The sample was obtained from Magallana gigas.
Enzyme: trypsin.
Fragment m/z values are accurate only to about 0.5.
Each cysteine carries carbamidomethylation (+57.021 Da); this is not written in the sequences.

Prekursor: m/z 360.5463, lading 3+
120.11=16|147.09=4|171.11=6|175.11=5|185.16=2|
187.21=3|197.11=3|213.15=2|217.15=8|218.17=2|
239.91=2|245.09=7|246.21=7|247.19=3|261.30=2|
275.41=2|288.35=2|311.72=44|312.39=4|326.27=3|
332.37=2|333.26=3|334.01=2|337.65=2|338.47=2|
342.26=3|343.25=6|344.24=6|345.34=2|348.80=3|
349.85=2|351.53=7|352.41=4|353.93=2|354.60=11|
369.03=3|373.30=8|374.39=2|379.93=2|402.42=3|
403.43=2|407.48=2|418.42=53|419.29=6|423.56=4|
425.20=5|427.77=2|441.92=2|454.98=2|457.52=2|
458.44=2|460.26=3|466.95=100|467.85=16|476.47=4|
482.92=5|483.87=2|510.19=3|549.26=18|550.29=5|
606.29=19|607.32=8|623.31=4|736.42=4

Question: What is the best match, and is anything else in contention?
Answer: FPVLLHPEK, high

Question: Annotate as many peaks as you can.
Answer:
147.09 → y1
373.30 → y3
510.19 → y4
623.31 → y5
736.42 → y6
418.42 → y7^2
466.95 → y8^2
311.72 → y8^3
245.09 → b2
606.29 → y5-NH3
217.15 → a2
120.11 → imm. F
374.39 → y3 isotope
607.32 → y5-NH3 isotope

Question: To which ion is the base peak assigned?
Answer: Peak m/z 466.95 -> y8^2: the last 8 residues (PVLLHPEK), charge 2+.

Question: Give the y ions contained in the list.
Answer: y1, y3, y4, y5, y6, y7 and y8.